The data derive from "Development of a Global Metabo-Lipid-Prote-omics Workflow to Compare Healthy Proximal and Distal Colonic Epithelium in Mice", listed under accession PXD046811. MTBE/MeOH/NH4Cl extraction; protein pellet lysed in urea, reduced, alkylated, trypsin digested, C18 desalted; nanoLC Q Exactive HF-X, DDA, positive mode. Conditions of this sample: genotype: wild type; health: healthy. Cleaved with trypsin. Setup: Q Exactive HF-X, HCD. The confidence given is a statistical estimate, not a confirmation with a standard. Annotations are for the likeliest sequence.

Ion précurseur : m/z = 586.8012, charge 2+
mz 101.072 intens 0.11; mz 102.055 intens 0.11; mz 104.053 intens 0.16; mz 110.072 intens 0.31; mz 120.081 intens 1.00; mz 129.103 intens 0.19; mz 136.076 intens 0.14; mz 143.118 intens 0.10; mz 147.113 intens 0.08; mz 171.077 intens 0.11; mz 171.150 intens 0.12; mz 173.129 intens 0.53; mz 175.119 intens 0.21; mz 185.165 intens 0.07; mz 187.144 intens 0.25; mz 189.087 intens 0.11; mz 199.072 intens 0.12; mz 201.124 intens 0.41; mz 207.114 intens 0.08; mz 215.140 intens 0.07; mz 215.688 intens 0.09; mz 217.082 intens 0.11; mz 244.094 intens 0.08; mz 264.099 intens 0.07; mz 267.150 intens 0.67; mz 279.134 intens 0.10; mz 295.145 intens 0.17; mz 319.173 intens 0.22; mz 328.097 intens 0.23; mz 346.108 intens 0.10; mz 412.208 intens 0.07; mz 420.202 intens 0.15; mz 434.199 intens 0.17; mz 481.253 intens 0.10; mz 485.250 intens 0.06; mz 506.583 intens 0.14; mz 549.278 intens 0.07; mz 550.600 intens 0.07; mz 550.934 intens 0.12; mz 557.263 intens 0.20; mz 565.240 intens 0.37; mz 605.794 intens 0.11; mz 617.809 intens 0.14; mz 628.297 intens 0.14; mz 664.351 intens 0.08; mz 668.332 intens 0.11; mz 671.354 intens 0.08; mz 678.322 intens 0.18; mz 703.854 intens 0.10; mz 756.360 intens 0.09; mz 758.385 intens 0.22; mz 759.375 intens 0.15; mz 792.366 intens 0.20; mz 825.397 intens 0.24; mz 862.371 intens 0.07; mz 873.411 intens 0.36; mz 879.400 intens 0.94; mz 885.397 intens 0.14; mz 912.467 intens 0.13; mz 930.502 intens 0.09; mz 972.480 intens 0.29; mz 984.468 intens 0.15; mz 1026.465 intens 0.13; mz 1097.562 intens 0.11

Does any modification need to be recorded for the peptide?
No, none to report.

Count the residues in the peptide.
The peptide is 10 residues long.

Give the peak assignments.
y1 (175.119); y3 (485.250); y5 (671.354); y6 (758.385); y7 (873.411); y8 (972.480); b2 (201.124); a2 (173.129); immonium F (120.081); immonium Y (136.076)

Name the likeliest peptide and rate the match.
SLVDSSVYFR (0.99)
Probably co-isolated: FFSNLMDSGR, 2+, precursor 587.27. Ions: b2 (295.145); y3 (319.173); y4 (434.199); y5 (565.240); y6 (678.322); y7 (792.366); y8 (879.400); y9 (1026.465)